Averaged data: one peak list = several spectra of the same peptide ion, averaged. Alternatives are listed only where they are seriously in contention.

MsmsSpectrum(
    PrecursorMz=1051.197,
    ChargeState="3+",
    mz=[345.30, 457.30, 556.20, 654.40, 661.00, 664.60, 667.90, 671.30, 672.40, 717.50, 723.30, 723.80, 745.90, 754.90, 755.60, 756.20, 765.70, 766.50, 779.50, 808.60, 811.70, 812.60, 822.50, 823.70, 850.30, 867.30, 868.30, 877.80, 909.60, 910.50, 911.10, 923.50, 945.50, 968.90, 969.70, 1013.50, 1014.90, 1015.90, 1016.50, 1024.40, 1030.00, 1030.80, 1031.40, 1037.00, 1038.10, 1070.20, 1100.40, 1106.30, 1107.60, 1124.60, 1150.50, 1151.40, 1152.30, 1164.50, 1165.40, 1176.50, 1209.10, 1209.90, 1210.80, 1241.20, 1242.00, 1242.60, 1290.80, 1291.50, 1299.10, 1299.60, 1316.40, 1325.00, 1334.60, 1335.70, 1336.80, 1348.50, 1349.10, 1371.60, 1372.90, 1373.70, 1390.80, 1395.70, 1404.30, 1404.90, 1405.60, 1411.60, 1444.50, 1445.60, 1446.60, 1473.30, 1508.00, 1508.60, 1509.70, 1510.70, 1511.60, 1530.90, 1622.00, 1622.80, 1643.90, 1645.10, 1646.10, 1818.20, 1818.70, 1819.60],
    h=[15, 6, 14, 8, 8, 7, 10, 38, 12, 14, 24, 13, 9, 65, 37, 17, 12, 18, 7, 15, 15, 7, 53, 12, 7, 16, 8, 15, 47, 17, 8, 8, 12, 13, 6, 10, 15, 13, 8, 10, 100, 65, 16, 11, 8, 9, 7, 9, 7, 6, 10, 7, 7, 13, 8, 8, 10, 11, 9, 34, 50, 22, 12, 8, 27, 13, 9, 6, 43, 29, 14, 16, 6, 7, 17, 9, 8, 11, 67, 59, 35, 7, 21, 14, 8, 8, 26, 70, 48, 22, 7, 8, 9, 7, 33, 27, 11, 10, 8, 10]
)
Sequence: TFAHVDPVKEPIPVIPTC(+57.02)HYMM(+15.99)GGIPTK, probability 50% or TFAHVDPVKEPIPVIPTC(+57.02)HYM(+15.99)MGGIPTK, probability 45%
Same sequence; the site is what is uncertain.
Source protein: Succinate dehydrogenase flavoprotein subunit (sdhA, P0AC41)
Assignments (top candidate): {"1508.60": "y13", "1404.30": "b25++", "754.90": "y13++", "822.50": "b15++", "1509.70": "y13 isotope", "909.60": "y16++", "1334.60": "b12", "671.30": "b6", "1241.20": "y22++", "1643.90": "b15", "1335.70": "b12 isotope", "1645.10": "b15 isotope", "1299.10": "y23++", "867.30": "b8", "1348.50": "y24++", "1014.90": "y18++", "811.70": "y14++ or b21+++", "345.30": "y3", "556.20": "b5", "968.90": "b26+++ or y26+++", "1290.80": "b22++", "765.70": "b14++", "672.40": "b6 isotope", "1013.50": "y9", "667.90": "b12++", "1150.50": "y10", "1070.20": "b19++ or y19-H2O++", "868.30": "b8 isotope", "1530.90": "b14", "1411.60": "y12", "1107.60": "b10-NH3", "850.30": "y8", "1151.40": "y10 isotope", "1124.60": "b10", "457.30": "b4"}

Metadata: Species: Escherichia coli. For these spectra the fragmentation method was CID. Expect fragment mass errors of up to 0.5 m/z.